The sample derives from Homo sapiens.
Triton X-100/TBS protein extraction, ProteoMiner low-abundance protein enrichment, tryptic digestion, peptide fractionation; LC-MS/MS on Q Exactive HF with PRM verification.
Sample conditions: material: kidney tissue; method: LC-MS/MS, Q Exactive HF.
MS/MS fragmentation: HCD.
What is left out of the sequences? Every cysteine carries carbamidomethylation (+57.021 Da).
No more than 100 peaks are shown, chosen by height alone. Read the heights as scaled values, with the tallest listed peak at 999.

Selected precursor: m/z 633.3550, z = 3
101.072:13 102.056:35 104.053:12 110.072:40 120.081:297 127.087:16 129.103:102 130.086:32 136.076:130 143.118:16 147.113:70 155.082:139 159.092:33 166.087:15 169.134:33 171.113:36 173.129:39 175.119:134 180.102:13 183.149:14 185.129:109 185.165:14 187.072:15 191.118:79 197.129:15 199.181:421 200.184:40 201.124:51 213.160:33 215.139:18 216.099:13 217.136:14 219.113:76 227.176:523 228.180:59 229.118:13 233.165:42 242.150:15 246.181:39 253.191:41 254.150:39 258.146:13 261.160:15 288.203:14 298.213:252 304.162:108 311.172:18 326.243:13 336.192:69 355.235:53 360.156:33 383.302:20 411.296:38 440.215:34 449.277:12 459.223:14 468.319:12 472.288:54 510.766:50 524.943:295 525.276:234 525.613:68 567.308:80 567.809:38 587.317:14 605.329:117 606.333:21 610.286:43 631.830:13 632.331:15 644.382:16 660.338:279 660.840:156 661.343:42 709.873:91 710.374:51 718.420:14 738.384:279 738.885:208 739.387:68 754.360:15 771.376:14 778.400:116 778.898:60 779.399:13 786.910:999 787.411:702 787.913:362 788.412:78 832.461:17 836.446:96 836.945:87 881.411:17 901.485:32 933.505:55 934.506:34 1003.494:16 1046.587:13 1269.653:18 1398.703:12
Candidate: LLVPGVGELFGGGLREER
Chance of being right: 0.99
Formula: C85H140N24O25; Precursor mass error: +0.5 ppm; Cleavages seen: 9 of 17; Protein match: Asparaginyl-tRNA synthetase (NARS2, Q96I59); Location: 394-411; Observed mass: 1897.043 Da; Order not shown by the fragments: G7-E8, F10-E16
Ions assigned: [(175.119, "y1"), (304.162, "y2"), (510.766, "y9 2+"), (567.308, "y10 2+"), (660.338, "y12 2+"), (709.873, "y13 2+"), (738.384, "y14 2+"), (786.910, "y15 2+"), (524.943, "y15 3+"), (836.446, "y16 2+"), (227.176, "b2"), (326.243, "b3"), (1003.494, "y9-NH3"), (778.400, "y15-NH3 2+"), (199.181, "a2"), (127.087, "int PG-CO"), (143.118, "int GL-CO"), (155.082, "int PG"), (169.134, "int VP-CO"), (171.113, "int GL"), (185.165, "int LV-CO"), (187.072, "int GE"), (197.129, "int VP"), (213.160, "int LV"), (233.165, "int LF-CO"), (254.150, "int VPG"), (261.160, "int LF"), (311.172, "int PGVG"), (440.215, "int PGVGE"), (102.056, "Imm-E"), (120.081, "Imm-F"), (200.184, "a2 isotope"), (228.180, "b2 isotope"), (525.276, "y15 3+ isotope"), (525.613, "y15 3+ 2nd isotope"), (567.809, "y10 2+ isotope"), (660.840, "y12 2+ isotope"), (661.343, "y12 2+ 2nd isotope"), (710.374, "y13 2+ isotope"), (738.885, "y14 2+ isotope"), (739.387, "y14 2+ 2nd isotope"), (778.898, "y15-NH3 2+ isotope"), (779.399, "y15-NH3 2+ 2nd isotope"), (787.411, "y15 2+ isotope"), (787.913, "y15 2+ 2nd isotope"), (788.412, "y15 2+ 3rd isotope"), (836.945, "y16 2+ isotope")]